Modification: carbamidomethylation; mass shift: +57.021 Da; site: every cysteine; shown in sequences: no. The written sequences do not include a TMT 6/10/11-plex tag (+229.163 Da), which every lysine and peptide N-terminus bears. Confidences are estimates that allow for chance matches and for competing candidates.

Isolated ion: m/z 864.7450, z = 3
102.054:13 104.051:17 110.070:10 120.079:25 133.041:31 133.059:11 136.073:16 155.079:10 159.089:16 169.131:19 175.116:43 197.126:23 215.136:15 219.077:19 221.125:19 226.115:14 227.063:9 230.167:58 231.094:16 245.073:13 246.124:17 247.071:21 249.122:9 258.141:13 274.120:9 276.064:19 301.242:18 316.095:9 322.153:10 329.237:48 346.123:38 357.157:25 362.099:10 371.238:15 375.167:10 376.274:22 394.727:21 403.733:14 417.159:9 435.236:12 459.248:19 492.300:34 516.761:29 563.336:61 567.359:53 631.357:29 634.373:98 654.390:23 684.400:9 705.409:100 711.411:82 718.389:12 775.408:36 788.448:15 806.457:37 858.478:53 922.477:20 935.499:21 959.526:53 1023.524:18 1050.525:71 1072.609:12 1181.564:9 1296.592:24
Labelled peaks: 175.116 [y1 +R] | 322.153 [y2 +M(ox)] | 435.236 [y3 +L] | 631.357 [y5 +PV] | 718.389 [y6 +S] | 775.408 [y7 +G] | 922.477 [y8 +F] | 1023.524 [y9 +T] | 329.237 [b1 +V] | 492.300 [b2 +Y] | 563.336 [b3 +A] | 634.373 [b4 +A] | 705.409 [b5 +A] | 806.457 [b6 +T] | 935.499 [b7 +E] | 1050.525 [b8 +D] | 1181.564 [b9 +M] | 1296.592 [b10 +D] | 371.238 [y3-CH4SO] | 567.359 [y5-CH4SO] | 654.390 [y6-CH4SO] | 711.411 [y7-CH4SO] | 858.478 [y8-CH4SO] | 959.526 [y9-CH4SO] | 1072.609 [y10-CH4SO] | 788.448 [b6-H2O] | 301.242 [a1] | 169.131 [internal PV-CO] | 197.126 [internal PV] | 215.136 [internal LT] | 219.077 [internal DM-CO] | 221.125 [internal TF-CO] | 227.063 [internal ED-H2O] | 231.094 [internal TE] | 245.073 [internal ED] | 246.124 [internal CL-CO] | 247.071 [internal DM] | 249.122 [internal TF] | 274.120 [internal CL] | 276.064 [internal DC] | 346.123 [internal TED] | 357.157 [internal CLT-H2O] | 362.099 [internal DMD] | 375.167 [internal CLT] | 417.159 [internal ATED] | 102.054 [immonium E] | 104.051 [immonium M] | 120.079 [immonium F] | 133.041 [immonium C(cam)] | 136.073 [immonium Y] | 230.167 [cleaved tag]
Leading candidate: VYAAATEDMDCLTFGSPVLM(ox)R (0.99)
Mods: oxidation on M20
Elemental formula: C109[13C]4H179N26[15N]O36S3
Error: -5.4 ppm
Explained intensity: 88%
Bonds covered: 18 of 20
Protein match: Flap endonuclease 1 (Fen1, P39749)
Protein positions: 170-190
Species: Mus musculus
Order not shown by the fragments: C11-L12, P17-V18

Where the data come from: organism=Mus musculus. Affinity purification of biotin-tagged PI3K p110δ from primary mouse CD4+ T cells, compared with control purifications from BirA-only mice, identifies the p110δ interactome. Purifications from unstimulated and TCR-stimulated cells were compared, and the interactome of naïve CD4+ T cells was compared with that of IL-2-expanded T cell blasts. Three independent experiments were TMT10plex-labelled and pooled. Sample conditions: material: CD4+ T cell blasts; extract: streptavidin affinity purification; mixed: p110δ-AviTag vs control pull-down, unstimulated vs TCR-stimulated. Proteins were cut into peptides with trypsin. Instrument = Q Exactive Plus; fragmentation = HCD.